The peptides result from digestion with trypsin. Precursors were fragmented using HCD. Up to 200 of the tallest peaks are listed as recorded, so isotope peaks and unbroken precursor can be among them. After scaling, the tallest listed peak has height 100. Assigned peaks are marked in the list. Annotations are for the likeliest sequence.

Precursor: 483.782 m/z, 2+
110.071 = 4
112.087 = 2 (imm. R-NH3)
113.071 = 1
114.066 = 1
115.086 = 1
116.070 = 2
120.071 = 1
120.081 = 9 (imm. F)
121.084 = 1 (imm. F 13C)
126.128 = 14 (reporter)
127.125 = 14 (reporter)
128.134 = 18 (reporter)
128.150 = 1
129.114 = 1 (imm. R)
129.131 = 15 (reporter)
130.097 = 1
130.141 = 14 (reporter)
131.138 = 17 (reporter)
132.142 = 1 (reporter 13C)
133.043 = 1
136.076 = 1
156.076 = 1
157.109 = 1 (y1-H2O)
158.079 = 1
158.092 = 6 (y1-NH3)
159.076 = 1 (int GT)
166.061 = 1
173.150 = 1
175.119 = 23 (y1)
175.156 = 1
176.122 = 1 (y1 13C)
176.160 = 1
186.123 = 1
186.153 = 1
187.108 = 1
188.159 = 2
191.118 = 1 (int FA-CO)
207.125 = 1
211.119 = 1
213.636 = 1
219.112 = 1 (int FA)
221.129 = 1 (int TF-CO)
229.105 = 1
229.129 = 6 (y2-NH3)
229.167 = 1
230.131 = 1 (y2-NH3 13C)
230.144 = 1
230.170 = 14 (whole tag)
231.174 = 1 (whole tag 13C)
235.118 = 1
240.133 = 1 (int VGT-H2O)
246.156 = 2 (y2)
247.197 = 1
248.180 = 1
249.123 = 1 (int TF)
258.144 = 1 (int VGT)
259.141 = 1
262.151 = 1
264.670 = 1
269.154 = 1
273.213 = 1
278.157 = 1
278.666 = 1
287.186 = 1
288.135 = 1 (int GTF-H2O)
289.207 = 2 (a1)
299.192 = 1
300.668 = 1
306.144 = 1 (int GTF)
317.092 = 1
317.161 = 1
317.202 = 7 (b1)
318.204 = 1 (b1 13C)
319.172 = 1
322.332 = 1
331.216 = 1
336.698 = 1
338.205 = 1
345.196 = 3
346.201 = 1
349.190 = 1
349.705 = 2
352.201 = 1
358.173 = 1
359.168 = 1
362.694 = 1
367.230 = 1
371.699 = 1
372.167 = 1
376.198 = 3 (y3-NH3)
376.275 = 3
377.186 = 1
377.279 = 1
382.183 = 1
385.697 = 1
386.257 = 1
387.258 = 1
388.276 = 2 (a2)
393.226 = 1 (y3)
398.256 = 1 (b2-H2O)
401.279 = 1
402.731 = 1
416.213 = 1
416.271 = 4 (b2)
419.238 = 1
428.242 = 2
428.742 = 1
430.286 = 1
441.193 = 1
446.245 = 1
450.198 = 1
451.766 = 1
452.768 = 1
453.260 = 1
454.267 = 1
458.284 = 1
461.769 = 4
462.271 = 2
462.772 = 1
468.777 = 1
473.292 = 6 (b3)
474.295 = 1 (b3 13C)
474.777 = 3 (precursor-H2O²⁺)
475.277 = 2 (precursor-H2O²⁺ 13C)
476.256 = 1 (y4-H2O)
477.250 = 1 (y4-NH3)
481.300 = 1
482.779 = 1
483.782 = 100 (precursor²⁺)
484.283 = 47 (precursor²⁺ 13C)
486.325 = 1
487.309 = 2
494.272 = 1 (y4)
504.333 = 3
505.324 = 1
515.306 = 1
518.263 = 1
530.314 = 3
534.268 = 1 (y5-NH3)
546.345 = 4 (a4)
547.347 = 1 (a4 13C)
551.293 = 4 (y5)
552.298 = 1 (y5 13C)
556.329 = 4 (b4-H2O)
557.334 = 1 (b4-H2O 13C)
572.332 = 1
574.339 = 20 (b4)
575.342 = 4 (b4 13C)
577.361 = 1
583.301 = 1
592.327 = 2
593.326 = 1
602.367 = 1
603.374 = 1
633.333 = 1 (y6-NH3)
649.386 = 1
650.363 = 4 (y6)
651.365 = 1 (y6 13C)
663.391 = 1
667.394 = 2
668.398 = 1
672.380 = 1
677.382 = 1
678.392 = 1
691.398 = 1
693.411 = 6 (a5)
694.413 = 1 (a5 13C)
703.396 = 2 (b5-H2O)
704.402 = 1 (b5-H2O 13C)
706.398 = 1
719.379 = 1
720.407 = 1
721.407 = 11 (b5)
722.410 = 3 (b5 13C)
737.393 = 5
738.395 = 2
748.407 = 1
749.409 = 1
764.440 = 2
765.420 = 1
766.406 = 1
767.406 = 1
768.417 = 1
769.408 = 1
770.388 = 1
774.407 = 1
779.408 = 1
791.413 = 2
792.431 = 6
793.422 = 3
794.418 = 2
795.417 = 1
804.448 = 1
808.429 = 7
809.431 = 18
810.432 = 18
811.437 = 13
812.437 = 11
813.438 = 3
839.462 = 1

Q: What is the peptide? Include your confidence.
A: (+229.16)-SVGTFAR
Estimated confidence: 0.99

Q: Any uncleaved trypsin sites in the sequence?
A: It has none.

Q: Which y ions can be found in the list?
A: y1, y2, y3, y4, y5 and y6.